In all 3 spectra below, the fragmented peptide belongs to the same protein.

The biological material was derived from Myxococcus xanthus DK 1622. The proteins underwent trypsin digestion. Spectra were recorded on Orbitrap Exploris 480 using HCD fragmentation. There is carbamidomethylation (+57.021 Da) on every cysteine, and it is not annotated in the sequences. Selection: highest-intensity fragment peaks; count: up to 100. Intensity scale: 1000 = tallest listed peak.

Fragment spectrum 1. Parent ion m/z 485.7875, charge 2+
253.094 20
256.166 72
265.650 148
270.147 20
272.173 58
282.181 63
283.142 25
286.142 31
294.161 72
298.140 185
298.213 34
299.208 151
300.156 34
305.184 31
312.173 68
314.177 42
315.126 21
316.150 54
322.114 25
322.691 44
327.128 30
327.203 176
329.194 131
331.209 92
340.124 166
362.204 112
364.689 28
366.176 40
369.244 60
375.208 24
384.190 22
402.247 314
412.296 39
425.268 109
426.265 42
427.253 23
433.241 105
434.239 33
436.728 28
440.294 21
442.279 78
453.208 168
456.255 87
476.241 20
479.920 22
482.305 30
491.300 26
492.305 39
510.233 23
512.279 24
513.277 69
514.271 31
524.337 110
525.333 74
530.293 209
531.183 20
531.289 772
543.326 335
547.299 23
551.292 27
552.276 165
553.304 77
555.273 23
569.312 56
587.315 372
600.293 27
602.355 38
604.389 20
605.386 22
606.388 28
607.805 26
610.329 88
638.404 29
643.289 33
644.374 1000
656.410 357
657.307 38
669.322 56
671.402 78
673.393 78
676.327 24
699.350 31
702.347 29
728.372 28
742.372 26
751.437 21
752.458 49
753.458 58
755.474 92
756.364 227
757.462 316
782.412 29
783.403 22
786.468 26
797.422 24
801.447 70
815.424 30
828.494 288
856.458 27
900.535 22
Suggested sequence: AAALLEAVGR
ID confidence: 99%
Lower-ranked matches: none in contention
Assigned peaks: [(644.374, "y6"), (531.289, "y5"), (757.462, "y7"), (402.247, "y4"), (828.494, "y8"), (327.203, "b4"), (299.208, "a4"), (331.209, "y3"), (256.166, "internal AAL"), (513.277, "y5-H2O"), (322.691, "y6(2+)"), (300.156, "internal EAV"), (298.213, "internal ALL"), (427.253, "internal ALLE")]
Probable co-eluting peptide: SHDIVFGIGPAGTGK [z=3] - y3 305.184, b3 340.124, y4 362.204, y5 433.241, b4 453.208, y6 530.293, b5 552.276, y7 587.315, b6 699.350, b7 756.364

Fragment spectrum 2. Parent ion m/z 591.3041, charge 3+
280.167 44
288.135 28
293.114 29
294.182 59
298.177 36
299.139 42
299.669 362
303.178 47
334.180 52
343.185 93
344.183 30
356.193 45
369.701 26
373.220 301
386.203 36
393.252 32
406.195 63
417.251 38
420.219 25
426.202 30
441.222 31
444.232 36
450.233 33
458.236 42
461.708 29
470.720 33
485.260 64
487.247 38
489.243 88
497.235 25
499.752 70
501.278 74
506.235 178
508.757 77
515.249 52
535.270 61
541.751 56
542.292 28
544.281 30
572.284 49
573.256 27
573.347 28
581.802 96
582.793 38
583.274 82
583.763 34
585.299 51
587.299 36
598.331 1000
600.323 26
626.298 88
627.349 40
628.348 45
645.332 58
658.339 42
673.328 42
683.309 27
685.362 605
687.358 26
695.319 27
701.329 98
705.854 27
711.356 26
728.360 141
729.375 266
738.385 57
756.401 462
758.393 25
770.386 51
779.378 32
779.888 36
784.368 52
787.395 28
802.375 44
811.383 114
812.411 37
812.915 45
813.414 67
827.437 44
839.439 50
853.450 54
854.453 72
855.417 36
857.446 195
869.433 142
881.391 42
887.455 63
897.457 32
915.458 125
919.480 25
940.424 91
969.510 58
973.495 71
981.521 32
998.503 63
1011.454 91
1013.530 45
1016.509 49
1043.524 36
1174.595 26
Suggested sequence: TIEKDAAWTASPQPTR
ID confidence: 99%
Lower-ranked matches: none in contention
Assigned peaks: [(598.331, "y5"), (685.362, "y6"), (756.401, "y7"), (299.669, "y5(2+)"), (373.220, "y3"), (729.375, "b7"), (857.446, "y8"), (915.458, "b8"), (343.185, "y6(2+)"), (508.757, "b9(2+)"), (501.278, "y4"), (499.752, "b9-H2O(2+)"), (998.503, "b9-H2O"), (535.270, "b10-H2O(2+)"), (738.385, "y7-H2O"), (334.180, "y6-H2O(2+)"), (770.386, "y14-H2O(2+)"), (585.299, "precursor-H2O(3+)"), (839.439, "y8-H2O"), (1016.509, "b9"), (356.193, "y3-NH3"), (658.339, "b6"), (458.236, "b8(2+)"), (386.203, "internal KDAA"), (1043.524, "y9"), (587.299, "b5"), (779.378, "y14(2+)"), (897.457, "b8-H2O"), (344.183, "b3"), (544.281, "b10(2+)"), (288.135, "internal WT"), (705.854, "y13-H2O(2+)"), (369.701, "y7-H2O(2+)"), (420.219, "y8-H2O(2+)")]

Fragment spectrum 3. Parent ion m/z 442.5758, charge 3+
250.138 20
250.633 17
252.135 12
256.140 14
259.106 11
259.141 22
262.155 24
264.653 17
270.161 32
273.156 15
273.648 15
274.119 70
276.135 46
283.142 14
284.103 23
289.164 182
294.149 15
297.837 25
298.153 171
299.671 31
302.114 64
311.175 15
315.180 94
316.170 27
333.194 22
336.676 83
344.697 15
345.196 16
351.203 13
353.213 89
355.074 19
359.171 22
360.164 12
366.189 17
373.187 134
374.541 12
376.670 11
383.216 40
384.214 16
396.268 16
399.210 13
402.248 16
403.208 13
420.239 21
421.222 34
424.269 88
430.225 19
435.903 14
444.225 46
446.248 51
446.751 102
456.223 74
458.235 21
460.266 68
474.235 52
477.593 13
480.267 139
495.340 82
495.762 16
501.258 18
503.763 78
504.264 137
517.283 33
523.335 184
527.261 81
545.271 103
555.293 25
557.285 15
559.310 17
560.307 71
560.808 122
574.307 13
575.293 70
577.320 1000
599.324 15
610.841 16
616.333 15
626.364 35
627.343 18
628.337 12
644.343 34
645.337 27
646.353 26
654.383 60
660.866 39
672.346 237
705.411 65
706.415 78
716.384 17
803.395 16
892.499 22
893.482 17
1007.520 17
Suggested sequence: RPGIVMPDWVR
ID confidence: 99%
Lower-ranked matches: none in contention
Assigned peaks: [(672.346, "y5"), (523.335, "b5"), (424.269, "b4"), (336.676, "y5(2+)"), (495.340, "a5"), (575.293, "y4"), (460.266, "y3"), (557.285, "y4-H2O")]
Probable co-eluting peptide: APFQTVLDWKPPHAR [z=4] - y3 383.216, b4 444.225, y4 480.267, b5 545.271, y5 577.320, b6 644.343, y6 705.411

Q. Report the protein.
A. Bacterial transcriptional activator domain-containing protein (MXAN_3497, Q1D6N2).

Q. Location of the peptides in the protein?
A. TIEKDAAWTASPQPTR (255-270), RPGIVMPDWVR (355-365), AAALLEAVGR (686-695).

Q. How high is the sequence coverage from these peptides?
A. The peptides cover 37 of the 725 residues, i.e. 5%.